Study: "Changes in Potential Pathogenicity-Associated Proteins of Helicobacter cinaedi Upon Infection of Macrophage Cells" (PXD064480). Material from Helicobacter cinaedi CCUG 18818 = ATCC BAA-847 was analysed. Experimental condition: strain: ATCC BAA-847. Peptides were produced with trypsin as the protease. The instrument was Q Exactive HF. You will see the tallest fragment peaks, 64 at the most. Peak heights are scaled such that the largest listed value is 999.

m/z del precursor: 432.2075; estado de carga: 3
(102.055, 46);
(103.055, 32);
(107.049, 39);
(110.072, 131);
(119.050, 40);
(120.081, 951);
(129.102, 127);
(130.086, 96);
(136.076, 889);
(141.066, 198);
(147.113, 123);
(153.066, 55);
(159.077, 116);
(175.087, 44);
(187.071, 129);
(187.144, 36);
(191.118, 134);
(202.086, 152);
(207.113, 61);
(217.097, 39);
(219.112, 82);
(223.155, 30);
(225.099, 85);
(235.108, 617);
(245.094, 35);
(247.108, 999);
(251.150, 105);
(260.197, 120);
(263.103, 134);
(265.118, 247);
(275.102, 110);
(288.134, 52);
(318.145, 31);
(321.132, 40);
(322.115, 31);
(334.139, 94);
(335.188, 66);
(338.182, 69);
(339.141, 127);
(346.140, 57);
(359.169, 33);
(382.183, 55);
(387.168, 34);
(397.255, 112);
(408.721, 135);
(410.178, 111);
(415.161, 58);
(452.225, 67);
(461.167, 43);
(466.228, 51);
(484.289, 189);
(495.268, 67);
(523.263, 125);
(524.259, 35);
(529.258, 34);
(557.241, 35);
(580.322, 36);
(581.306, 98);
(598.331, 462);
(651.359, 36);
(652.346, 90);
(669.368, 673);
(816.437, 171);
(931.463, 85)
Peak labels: 102.055 -> a(1) | 110.072 -> immonium H | 120.081 -> immonium F | 129.102 -> y(1)-H2O | 130.086 -> y(1)-NH3 | 136.076 -> immonium Y | 147.113 -> y(1) | 159.077 -> internal-AD-CO | 187.071 -> internal-AD | 191.118 -> internal-FA-CO | 207.113 -> internal-YA-CO | 219.112 -> internal-FA | 223.155 -> internal-HL-CO | 225.099 -> internal-SH | 235.108 -> internal-YA | 251.150 -> internal-HL | 260.197 -> y(2) | 263.103 -> internal-DF | 265.118 -> a(2) | 275.102 -> b(2)-H2O | 321.132 -> internal-NSH-H2O | 334.139 -> internal-ADF | 335.188 -> y(6)²⁺ | 338.182 -> internal-SHL | 339.141 -> internal-NSH | 346.140 -> b(3)-H2O | 397.255 -> y(3) | 408.721 -> y(7)²⁺ | 410.178 -> internal-ANSH | 452.225 -> internal-NSHL | 461.167 -> b(4)-H2O | 484.289 -> y(4) | 580.322 -> y(5)-H2O | 581.306 -> y(5)-NH3 | 598.331 -> y(5) | 651.359 -> y(6)-H2O | 652.346 -> y(6)-NH3 | 669.368 -> y(6) | 816.437 -> y(7) | 931.463 -> y(8)
Best hit: EYADFANSHLK
Est. probability: 99%
Calculated monoisotopic mass: 1293.5990 Da; Mass error: +1.3 ppm; Bonds covered: 8 of 10; Neutral mass: 1293.601 Da; Order not fixed by the main ion series: E1-A3